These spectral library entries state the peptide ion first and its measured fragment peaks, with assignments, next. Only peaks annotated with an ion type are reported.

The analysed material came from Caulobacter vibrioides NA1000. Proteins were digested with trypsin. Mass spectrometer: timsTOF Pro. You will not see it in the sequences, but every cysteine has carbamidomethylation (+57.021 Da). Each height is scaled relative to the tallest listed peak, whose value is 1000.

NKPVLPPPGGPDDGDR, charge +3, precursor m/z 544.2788
273.119 33 <y2-NH3+>
322.184 62 <b3-H2O+>
325.201 36 <b6++>
340.197 33 <b3+>
347.166 30 <y3+>
366.150 39 <y7++>
373.731 44 <b7++>
438.304 113 <int. KPVL>
439.262 61 <b4+>
444.191 68 <y4-H2O+>
462.195 86 <y4+>
521.237 39 <int. PPGGPD>
535.317 450 <b5-NH3+>
552.352 1000 <b5+>
577.219 104 <y5+>
649.403 124 <b6+>
674.277 87 <y6+>
731.294 95 <y7+>
788.319 323 <y8+>
843.493 82 <b8+>
885.372 718 <y9+>
982.427 911 <y10+>
1079.474 508 <y11+>
Reliability: 99%

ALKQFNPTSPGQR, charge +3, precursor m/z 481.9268
229.132 59 <y4++>
286.171 59 <b5-NH3++>
314.165 56 <y6-H2O++>
343.183 68 <b6-NH3++>
360.201 137 <y3+>
404.233 62 <int. KQF>
441.286 45 <b4+>
457.254 415 <y4+>
544.281 355 <y5+>
562.297 1000 <b11-H2O++>
630.330 49 <y11++>
645.328 249 <y6+>
685.371 46 <b6-NH3+>
702.392 154 <b6+>
724.376 89 <y7-H2O+>
742.376 92 <y7+>
Reliability: 99%

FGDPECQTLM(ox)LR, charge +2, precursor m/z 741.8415
227.103 53 <int. PE>
288.204 39 <y2+>
320.125 82 <b3+>
342.128 31 <int. DPE>
387.137 67 <int. PEC>
417.178 45 <b4+>
435.240 49 <y3+>
469.234 39 <y7++>
484.323 37 <y4-CH4SO+>
546.221 106 <b5+>
548.324 85 <y4+>
573.278 54 <y9-H2O++>
607.793 20 <y10-CH4SO++>
630.795 27 <y10-H2O++>
631.295 41 <y10-H2O++ isotope>
639.797 116 <y10++>
649.371 190 <y5+>
706.249 42 <b6+>
713.435 40 <y6-CH4SO+>
733.330 97 <parent-NH3++>
777.432 74 <y6+>
873.464 42 <y7-CH4SO+>
935.364 20 <b8+>
937.461 108 <y7+>
1066.504 59 <y8+>
1163.554 1000 <y9+>
1482.670 489 <parent+>
Reliability: 99%